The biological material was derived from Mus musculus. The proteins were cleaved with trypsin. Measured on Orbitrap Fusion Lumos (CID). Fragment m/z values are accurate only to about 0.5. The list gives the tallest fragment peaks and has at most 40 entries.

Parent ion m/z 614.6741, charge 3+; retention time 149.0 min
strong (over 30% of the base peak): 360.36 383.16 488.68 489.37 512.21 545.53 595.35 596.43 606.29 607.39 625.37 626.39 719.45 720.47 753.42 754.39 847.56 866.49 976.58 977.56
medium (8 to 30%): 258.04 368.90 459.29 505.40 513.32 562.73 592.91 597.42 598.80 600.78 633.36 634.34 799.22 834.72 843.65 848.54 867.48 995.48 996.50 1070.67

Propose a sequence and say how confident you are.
{"[TMT6plex]-TQFLQELQLEHAR": "very strong, 99%"}

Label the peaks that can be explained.
606.29 b3; 753.42 y6; 719.45 b4; 512.21 y4; 625.37 y5; 976.58 b6; 754.39 y6 13C; 383.16 y3; 866.49 y7; 847.56 b5; 488.68 b6^2+; 607.39 b3 13C; 545.53 b7^2+; 995.48 y8; 834.72 b12^2+; 848.54 b5 13C; 799.22 b11^2+; 562.73 y9^2+; 459.29 b2; 996.50 y8 13C; 867.48 y7 13C